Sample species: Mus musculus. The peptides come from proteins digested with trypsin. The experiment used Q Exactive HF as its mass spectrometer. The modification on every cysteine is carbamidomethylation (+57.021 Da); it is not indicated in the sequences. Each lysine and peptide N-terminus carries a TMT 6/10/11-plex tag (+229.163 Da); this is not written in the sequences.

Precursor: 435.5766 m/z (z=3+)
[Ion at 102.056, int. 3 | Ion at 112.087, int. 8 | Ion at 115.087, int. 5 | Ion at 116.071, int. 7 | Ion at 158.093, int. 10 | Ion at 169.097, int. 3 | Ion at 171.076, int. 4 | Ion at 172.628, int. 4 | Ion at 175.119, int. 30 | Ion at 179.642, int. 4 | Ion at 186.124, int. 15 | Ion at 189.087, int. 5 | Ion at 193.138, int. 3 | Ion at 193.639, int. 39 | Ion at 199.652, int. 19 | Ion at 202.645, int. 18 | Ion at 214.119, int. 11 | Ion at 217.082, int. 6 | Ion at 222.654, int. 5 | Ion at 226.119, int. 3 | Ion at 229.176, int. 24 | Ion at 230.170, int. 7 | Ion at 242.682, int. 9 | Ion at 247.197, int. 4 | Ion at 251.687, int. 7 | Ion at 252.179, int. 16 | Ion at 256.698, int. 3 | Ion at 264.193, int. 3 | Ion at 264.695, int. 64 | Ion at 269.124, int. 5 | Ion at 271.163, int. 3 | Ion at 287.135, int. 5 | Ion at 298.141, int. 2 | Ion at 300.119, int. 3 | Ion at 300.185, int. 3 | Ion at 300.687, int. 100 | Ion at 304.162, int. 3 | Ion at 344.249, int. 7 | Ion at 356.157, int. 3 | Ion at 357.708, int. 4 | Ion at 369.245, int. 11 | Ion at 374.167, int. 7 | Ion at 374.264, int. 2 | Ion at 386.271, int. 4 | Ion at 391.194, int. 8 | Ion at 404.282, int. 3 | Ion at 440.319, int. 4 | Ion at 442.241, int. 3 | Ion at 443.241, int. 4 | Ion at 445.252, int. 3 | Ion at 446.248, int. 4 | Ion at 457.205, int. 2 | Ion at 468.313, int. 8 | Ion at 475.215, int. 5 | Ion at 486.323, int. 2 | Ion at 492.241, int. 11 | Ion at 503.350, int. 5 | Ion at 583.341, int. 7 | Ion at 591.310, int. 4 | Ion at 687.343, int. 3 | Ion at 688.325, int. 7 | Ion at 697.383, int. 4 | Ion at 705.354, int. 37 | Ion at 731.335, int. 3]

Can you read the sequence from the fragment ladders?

The neutral mass is 1303.708 Da for the 3+ precursor at m/z 435.5766.

y series | from C-terminus | start H2O + H+ (19.018):
y1 175.119: +156.101 = R
y2 304.162: +129.043 = E
y3 391.194: +87.032 = S
y4 492.241: +101.047 = T
y5 591.310: +99.069 = V
y6 705.354: +114.044 = N
From the final y ion to the full peptide (MH+): 599.36 = residues left unassigned

From these steps alone: (599.36 Da)NVTSER.

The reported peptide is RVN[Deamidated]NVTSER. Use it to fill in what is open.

599.36 Da is [TMT6plex]-RVN[Deamidated], whose residues add up to 599.359.
The whole peptide comes to 1303.705 Da, against 1303.708 measured.

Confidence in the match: 0.98
Ion assignments:
mz,ion
175.119,y1
304.162,y2
391.194,y3
492.241,y4
591.310,y5
705.354,y6
386.271,b1
193.639,b1(2+)
300.687,b3(2+)
357.708,b4(2+)
158.093,y1-NH3
287.135,y2-NH3
374.167,y3-NH3
475.215,y4-NH3
687.343,y6-H2O
688.325,y6-NH3
468.313,b2-NH3
583.341,b3-NH3
697.383,b4-NH3
171.076,internal TS-H2O
186.124,internal NV-CO
189.087,internal TS
214.119,internal NV
217.082,internal SE
102.056,E immonium
112.087,R-NH3 immonium
230.170,tag ion